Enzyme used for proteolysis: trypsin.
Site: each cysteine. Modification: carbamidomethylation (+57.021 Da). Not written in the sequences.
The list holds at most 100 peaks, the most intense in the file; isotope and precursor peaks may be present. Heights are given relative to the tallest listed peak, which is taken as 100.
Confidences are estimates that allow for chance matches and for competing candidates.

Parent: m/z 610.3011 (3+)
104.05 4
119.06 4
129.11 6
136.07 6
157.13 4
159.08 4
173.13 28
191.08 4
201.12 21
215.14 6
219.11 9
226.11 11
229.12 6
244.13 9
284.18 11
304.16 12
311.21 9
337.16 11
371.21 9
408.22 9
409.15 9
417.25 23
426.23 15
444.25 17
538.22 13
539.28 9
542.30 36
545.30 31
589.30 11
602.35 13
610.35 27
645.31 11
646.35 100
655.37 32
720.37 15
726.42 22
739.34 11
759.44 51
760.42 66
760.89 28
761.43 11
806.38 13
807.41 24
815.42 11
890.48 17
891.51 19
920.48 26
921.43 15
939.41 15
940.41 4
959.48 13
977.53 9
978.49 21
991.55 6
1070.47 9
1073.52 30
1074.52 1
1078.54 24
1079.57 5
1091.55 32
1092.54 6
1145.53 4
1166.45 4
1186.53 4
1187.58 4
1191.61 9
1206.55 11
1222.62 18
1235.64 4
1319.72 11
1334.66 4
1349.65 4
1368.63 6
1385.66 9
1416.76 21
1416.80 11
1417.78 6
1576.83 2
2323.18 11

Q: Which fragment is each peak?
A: 304.16 (y2 +ER), 417.25 (y3 +I), 545.30 (y4 +Q), 646.35 (y5 +T), 759.44 (y6 +L), 890.48 (y7 +M), 977.53 (y8 +S), 1091.55 (y9 +N), 1385.66 (y11 +YM), 201.12 (b2 +SL), 444.25 (b5 +SGV), 939.41 (b9), 1070.47 (b10 +M), 371.21 (y6-H2O^2), 1073.52 (y9-H2O), 1368.63 (y11-NH3), 806.38 (y14-NH3^2), 426.23 (b5-H2O), 589.30 (b6-H2O), 173.13 (a2), 244.13 (internal SGV), 104.05 (Imm-M), 136.07 (Imm-Y), 940.41 (b9 M+1), 1074.52 (y9-H2O M+1)

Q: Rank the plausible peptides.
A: SLSGVYMNSMLTQIER
Estimated confidence: 99%
Not ruled out: none in contention

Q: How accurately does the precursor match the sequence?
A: The computed m/z is 610.3026; the error is therefore -2.4 ppm.

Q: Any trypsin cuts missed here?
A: Zero.

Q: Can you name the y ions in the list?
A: y2, y3, y4, y5, y6, y7, y8, y9 and y11.

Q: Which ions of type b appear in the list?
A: b2, b5, b9 and b10.